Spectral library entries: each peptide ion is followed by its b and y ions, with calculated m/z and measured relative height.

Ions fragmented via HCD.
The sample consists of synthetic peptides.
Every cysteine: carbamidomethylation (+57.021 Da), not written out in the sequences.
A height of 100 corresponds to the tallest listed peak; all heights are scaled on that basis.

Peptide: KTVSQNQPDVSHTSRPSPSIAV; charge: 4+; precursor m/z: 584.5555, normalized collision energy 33
118.086  100 (y1)
189.123  51 (y2)
230.150  8 (b2)
329.218  14 (b3)
329.680  11 (b6^2)
393.709  4 (b7^2)
416.250  4 (b4)
499.749  2 (b9^2)
544.309  11 (b5)
576.312  5 (y11^2)
617.310  4 (b17^3)
640.657  2 (y18^3)
649.661  1 (b18^3)
658.352  10 (b6)
661.328  4 (b12^2)
669.668  6 (y19^3)
678.672  65 (b19^3)
711.852  2 (b13^2)
716.366  20 (b20^3)
726.876  2 (y14^2)
736.373  2 (y21^3)
740.045  16 (b21^3)
755.368  1 (b14^2)
775.402  21 (y15^2)
786.410  8 (b7)
833.419  4 (b15^2)
883.463  1 (b8)
896.453  2 (y17^2)
913.510  1 (y9)
925.461  2 (b17^2)
998.490  5 (b9)
1003.998  3 (y19^2)
1014.558  2 (y10)
1017.504  24 (b19^2)
1074.046  5 (b20^2)
1184.591  1 (b11)

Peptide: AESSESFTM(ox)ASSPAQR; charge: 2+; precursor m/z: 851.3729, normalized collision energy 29
175.119  22 (y1)
201.087  45 (b2)
288.119  18 (b3)
303.178  9 (y2)
374.215  5 (y3)
375.151  7 (b4)
432.206  1 (y8^2)
471.267  100 (y4)
482.729  5 (y9^2)
504.194  10 (b5)
558.299  64 (y5)
591.226  7 (b6)
599.780  1 (y11^2)
645.331  78 (y6)
664.301  1 (y12^2)
716.369  85 (y7)
738.294  3 (b7)
751.333  1 (y14^2)
839.342  5 (b8)
863.404  45 (y8)
964.452  83 (y9)
986.377  1 (b9)
1057.414  1 (b10)
1111.520  39 (y10)
1198.552  57 (y11)
1327.595  15 (y12)
1414.627  7 (y13)
1501.659  7 (y14)

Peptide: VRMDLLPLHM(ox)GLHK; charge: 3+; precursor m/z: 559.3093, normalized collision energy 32
147.113  20 (y1)
251.626  1 (b4^2)
256.177  1 (b2)
284.172  8 (y2)
308.168  4 (b5^2)
364.710  4 (b6^2)
369.689  15 (y6^2)
413.236  7 (b7^2)
426.231  1 (y7^2)
454.277  9 (y4)
469.778  1 (b8^2)
474.758  24 (y8^2)
502.244  37 (b4)
538.308  52 (b9^2)
601.313  15 (y5)
611.825  5 (b10^2)
615.328  72 (b5)
640.336  13 (b11^2)
696.878  9 (b12^2)
710.876  1 (y12^2)
728.412  100 (b6)
738.372  24 (y6)
765.408  6 (b13^2)
825.465  1 (b7)
851.456  6 (y7)
938.549  35 (b8)
948.508  19 (y8)
1075.608  3 (b9)
1392.749  1 (b12)

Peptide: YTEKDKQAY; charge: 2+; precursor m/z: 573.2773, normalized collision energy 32
182.081  65 (y1)
253.118  45 (y2)
265.118  46 (b2)
376.701  7 (y6^2)
381.177  7 (y3)
383.193  2 (b6^2)
394.161  5 (b3)
441.222  13 (y7^2)
447.222  21 (b7^2)
482.740  69 (b8^2)
491.746  100 (y8^2)
509.272  13 (y4)
522.256  7 (b4)
624.299  27 (y5)
637.283  21 (b5)
752.394  50 (y6)
765.378  28 (b6)
881.436  63 (y7)
893.436  26 (b7)
964.473  19 (b8)
982.484  40 (y8)

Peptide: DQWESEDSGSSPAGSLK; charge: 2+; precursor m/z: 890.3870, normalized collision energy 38
147.113  17 (y1)
244.093  100 (b2)
260.197  14 (y2)
347.229  9 (y3)
404.250  28 (y4)
430.172  14 (b3)
559.215  6 (b4)
572.340  87 (y6)
659.372  27 (y7)
746.404  9 (y8)
803.426  18 (y9)
890.458  49 (y10)
1005.485  14 (y11)
1134.527  10 (y12)
1221.559  28 (y13)
1350.602  13 (y14)

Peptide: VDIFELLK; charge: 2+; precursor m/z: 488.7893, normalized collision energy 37
147.113  53 (y1)
215.103  52 (b2)
260.197  69 (y2)
373.281  58 (y3)
502.324  43 (y4)
649.392  100 (y5)
762.476  68 (y6)
877.503  90 (y7)

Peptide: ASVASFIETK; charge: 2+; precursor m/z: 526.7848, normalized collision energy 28
147.113  11 (y1)
159.076  22 (b2)
248.160  8 (y2)
258.145  24 (b3)
329.182  12 (b4)
377.203  8 (y3)
447.750  14 (y8^2)
490.287  11 (y4)
491.266  3 (y9^2)
637.356  21 (y5)
676.366  4 (b7)
724.388  69 (y6)
795.425  100 (y7)
894.493  25 (y8)
981.525  3 (y9)

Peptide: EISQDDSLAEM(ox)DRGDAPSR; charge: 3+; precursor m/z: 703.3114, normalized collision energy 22
243.134  42 (b2)
330.166  4 (b3)
430.241  4 (y4)
458.225  2 (b4)
510.730  2 (y9^2)
573.251  2 (b5)
575.251  4 (y10^2)
610.770  9 (y11^2)
667.312  7 (y12^2)
688.278  2 (b6)
710.828  9 (y13^2)
768.341  12 (y14^2)
825.855  25 (y15^2)
839.847  2 (b15^2)
889.884  12 (y16^2)
933.400  100 (y17^2)